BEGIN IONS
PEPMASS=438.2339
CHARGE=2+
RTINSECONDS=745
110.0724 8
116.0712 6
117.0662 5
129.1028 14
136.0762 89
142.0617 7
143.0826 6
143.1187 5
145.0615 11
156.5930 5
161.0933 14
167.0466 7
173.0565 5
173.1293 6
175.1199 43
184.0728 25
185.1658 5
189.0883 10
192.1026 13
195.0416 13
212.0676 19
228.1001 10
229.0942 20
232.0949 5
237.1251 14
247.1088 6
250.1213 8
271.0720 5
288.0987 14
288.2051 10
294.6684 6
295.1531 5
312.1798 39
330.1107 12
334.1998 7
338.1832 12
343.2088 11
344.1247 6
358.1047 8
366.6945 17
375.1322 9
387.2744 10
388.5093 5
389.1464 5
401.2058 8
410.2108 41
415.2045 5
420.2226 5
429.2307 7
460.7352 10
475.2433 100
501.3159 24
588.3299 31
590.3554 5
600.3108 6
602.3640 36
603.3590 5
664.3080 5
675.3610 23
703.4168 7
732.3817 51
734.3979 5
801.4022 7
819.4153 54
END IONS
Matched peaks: y1 +R (175.1199) | y2 +L (288.2051) | y3 +V (387.2744) | y4 +N (501.3159) | y5 +T (602.3640) | y6 +T (703.4168) | b2 +DG (173.0565) | y6-H2O++ (343.2088) | a2 (145.0615) | precursor-H2O++ (429.2307)
Potential peptides: {"DGTTNVLR": "99%"}
Formula: C35H62N12O14; Theoretical neutral mass: 874.4508 Da; Precursor error: +2.7 ppm; Matched intensity: 17%; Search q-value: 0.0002; Protein match: DUF748 domain-containing protein (DVU_0961, Q72DG8); Position in protein: 866-873; Precursor neutral mass: 874.453 Da; Stretches of unproven order: D1-G2
Likely also present: NNYTSGSIYHR/3 at m/z 437.88, with b2 (229.0942) | y2 (312.1798) | y3 (475.2433) | y4 (588.3299) | y5 (675.3610) | y6 (732.3817) | y7 (819.4153)

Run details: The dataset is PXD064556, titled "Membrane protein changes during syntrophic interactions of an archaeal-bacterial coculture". The study covers Nitratidesulfovibrio vulgaris str. Hildenborough and Methanococcus maripaludis S2. Sample conditions: material: whole cells; medium: CCMA medium, anaerobic, 37 °C; time: stationary phase. Enzyme: trypsin. Instrument = Orbitrap Exploris 480; fragmentation = HCD.